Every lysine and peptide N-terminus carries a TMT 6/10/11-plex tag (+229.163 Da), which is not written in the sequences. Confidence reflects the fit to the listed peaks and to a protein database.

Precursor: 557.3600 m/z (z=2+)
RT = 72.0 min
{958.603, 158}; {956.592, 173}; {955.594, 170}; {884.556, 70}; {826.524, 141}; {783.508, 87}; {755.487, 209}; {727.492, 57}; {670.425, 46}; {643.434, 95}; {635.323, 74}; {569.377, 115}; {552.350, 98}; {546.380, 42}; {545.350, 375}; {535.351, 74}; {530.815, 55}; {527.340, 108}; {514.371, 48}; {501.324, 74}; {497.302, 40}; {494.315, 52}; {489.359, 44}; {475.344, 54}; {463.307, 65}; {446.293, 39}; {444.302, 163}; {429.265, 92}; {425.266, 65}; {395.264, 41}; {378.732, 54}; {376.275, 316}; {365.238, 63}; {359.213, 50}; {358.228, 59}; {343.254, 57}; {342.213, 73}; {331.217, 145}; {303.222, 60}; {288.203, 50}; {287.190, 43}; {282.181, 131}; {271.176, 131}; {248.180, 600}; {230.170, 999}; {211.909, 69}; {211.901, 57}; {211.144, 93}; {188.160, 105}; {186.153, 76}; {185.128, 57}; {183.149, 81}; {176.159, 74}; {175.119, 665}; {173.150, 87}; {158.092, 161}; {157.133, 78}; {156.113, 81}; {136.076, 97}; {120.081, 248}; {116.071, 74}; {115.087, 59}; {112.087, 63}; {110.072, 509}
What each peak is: 175.119 y1 +R, 288.203 y2 +L, 569.377 y5 +PLA, 670.425 y6 +T, 783.508 y7 +L, 331.217 b1 +T, 444.302 b2 +L, 545.350 b3 +T, 755.487 b5 +PL, 826.524 b6 +A, 158.092 y1-NH3, 271.176 y2-NH3, 342.213 y3-NH3, 552.350 y5-NH3, 527.340 b3-H2O, 303.222 a1, 727.492 a5, 282.181 int(PLA), 395.264 int(PLAL), 112.087 imm. R-NH3, 230.170 whole tag
Match: TLTPLALR (99%)
Modified residues: only the fixed ones; Elemental formula: C48[13C]4H93N12[15N]O13; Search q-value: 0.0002; Order not fixed by the main ion series: P4-L5

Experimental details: Sample origin: Equus caballus. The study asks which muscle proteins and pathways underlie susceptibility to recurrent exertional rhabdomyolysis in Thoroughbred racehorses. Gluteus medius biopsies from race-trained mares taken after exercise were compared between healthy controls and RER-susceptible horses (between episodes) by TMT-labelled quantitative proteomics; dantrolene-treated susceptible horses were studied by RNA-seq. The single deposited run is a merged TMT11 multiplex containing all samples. Sample conditions: strain: Thoroughbred; material: gluteus medius muscle; mixed groups: 5 RER-susceptible and 5 control horses in one TMT11 multiplex. The digest was prepared with trypsin. The mass spectrometer was Q Exactive HF.